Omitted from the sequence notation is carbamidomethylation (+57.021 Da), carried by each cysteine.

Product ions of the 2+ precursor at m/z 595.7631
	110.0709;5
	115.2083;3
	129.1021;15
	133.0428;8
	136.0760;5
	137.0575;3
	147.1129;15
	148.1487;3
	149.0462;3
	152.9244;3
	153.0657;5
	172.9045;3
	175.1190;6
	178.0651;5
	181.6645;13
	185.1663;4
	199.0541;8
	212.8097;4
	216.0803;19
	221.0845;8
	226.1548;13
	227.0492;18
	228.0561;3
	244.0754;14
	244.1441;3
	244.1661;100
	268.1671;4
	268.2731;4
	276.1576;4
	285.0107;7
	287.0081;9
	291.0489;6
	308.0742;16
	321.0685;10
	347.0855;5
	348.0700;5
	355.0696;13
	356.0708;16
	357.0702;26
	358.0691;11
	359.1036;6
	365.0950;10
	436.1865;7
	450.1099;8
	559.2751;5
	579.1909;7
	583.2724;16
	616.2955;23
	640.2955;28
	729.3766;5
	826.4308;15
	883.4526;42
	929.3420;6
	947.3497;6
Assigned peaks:
ion	m/z
y1 +K	147.1129
y2 +P	244.1661
y5 +AED	559.2751
y6 +G	616.2955
y7 +L	729.3766
y8 +P	826.4308
y9 +G	883.4526
b2 +CM[Oxidation]	308.0742
b3 +G	365.0950
b9	947.3497
y1-18	129.1021
y2-18	226.1548
b2-64	244.0754
b3-18	347.0855
b9-18	929.3420
a1	133.0428
int(GPL)	268.1671
int(PLGAED)	583.2724
Possible identities:
1) CM[Oxidation]GPLGAEDPK, probability 99%
Mods: oxidation on M2
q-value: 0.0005
Organism: Mycobacterium tuberculosis
Observed mass: 1189.512 Da
Specificity: one end was not made by the enzyme
Residues whose order the peaks leave open: C1-M2, A7-D9

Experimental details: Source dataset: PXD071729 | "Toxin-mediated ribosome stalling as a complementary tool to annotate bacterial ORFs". Taxonomy: Mycobacterium tuberculosis H37Rv. Proteolysis was carried out with trypsin. Spectra were acquired on Orbitrap Eclipse.